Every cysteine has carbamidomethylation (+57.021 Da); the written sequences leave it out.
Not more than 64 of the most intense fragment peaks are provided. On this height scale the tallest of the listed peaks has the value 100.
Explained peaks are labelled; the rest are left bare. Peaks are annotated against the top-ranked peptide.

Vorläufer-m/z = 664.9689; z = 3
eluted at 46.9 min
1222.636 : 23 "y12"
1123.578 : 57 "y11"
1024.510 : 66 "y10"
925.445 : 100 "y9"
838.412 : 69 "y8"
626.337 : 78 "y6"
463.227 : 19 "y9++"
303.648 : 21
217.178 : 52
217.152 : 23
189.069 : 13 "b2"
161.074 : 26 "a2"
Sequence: GMCGSDYVVVSPDHGGVTR
Conf.: probable, 90%
Modified residues: only the fixed ones; Chemical formula: C82H129N25O29S2; Mass error: +1.0 ppm; Backbone bonds with an ion: 7 of 18; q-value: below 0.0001; Protein: Ribose-phosphate pyrophosphokinase 1 (prs1, Q8DWM2); Organism: Streptococcus mutans; Order not fixed by the main ion series: G1-M2, C3-Y7, P12-D13, H14-R19

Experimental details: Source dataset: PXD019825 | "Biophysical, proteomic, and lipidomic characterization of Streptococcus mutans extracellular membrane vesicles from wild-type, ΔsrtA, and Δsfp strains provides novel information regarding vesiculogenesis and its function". The origin of the sample is Streptococcus mutans serotype C. Cleaved with trypsin. Instrument for these spectra: Q Exactive HF.